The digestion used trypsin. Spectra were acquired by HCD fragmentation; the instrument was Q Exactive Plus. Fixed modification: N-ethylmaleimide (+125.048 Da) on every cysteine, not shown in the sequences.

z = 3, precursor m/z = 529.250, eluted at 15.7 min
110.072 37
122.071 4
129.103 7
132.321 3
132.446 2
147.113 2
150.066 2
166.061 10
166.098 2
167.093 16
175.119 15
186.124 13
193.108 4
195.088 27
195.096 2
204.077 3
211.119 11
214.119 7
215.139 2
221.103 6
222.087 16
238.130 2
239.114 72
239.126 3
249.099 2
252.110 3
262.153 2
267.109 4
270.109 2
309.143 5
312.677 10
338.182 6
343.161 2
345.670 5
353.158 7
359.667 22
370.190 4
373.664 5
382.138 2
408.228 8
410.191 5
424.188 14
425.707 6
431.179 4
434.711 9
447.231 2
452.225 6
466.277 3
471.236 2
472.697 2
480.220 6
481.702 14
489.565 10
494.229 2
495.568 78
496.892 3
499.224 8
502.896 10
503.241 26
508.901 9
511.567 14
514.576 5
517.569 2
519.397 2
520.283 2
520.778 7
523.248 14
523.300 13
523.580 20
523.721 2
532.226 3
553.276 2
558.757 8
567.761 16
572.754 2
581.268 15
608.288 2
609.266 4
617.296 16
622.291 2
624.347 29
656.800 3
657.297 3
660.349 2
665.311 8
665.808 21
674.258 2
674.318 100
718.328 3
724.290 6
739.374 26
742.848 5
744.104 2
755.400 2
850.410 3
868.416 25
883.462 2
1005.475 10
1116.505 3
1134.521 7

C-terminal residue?
Arginine, i.e. R.

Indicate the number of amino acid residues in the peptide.
Peptide length = 13 residues.

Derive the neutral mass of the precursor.
Neutral mass: 1584.728 Da; formula: (m/z − 1.00728) × 3.

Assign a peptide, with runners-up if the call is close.
1) THNVEHEDTGKYR | almost certain, 99%

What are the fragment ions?
110.072 imm. H
175.119 y1
186.124 int. GK
211.119 a2
214.119 int. NV
221.103 b2-H2O
239.114 b2
249.099 int. EH-H2O
252.110 int. HN
262.153 y4²⁺
267.109 int. EH
312.677 y5²⁺
338.182 y2
343.161 int. NVE
353.158 b3
359.667 b6²⁺
370.190 y6²⁺
382.138 int. HED
424.188 b7²⁺
425.707 y7-H2O²⁺
434.711 y7²⁺
452.225 b4
466.277 y3
472.697 b8-H2O²⁺
480.220 int. HNVE
481.702 b8²⁺
495.568 y12³⁺
503.241 y8²⁺
523.248 parent-H2O³⁺
523.300 y4
523.580 parent-NH3³⁺
532.226 b9²⁺
553.276 a5
558.757 y9-H2O²⁺
567.761 y9²⁺
581.268 b5
608.288 y10-H2O²⁺
617.296 y10²⁺
624.347 y5
665.311 y11-H2O²⁺
665.808 y11-NH3²⁺
674.318 y11²⁺
718.328 b6
739.374 y6
742.848 y12²⁺
850.410 y7-H2O
868.416 y7
1005.475 y8
1116.505 y9-H2O
1134.521 y9